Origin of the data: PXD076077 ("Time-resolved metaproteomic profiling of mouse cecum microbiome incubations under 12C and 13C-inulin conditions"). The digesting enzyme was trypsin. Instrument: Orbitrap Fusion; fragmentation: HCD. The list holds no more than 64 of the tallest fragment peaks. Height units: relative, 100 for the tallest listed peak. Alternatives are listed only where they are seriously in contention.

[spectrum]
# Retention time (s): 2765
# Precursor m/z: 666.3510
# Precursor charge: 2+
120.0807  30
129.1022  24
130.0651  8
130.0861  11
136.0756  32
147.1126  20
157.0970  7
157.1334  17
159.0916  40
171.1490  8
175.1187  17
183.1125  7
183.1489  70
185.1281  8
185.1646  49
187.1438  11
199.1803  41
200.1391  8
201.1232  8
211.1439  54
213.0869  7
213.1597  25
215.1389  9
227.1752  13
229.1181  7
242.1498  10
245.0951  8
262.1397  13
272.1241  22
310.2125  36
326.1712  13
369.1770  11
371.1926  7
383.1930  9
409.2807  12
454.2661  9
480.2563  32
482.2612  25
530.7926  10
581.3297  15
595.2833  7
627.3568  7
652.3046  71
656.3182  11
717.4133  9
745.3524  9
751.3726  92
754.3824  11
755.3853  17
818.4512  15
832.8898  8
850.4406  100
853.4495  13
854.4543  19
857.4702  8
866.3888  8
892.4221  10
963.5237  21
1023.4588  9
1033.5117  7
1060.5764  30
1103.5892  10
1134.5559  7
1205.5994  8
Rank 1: VGDPIVVGDTFGR
Conf.: 99%
Modified residues: none
Molecular formula: C59H94N16O19
Precursor error: -0.5 ppm
Matched intensity: 63%
Bond coverage: 9 of 12
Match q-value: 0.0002
Peak identities:
immonium F: 120.0807
a2: 129.1022
b2: 157.0970
y1: 175.1187
internal-PI-CO: 183.1489
internal-IV-CO: 185.1646
internal-PI: 211.1439
internal-DP: 213.0869
internal-IV: 213.1597
b3: 272.1241
internal-PIV: 310.2125
internal-DPI: 326.1712
b4: 369.1770
internal-VVGD: 371.1926
internal-GDPI: 383.1930
internal-PIVV: 409.2807
a5: 454.2661
y4: 480.2563
b5: 482.2612
y10^2: 530.7926
b6: 581.3297
y5: 595.2833
y6: 652.3046
y7: 751.3726
y8: 850.4406
y9: 963.5237
y10: 1060.5764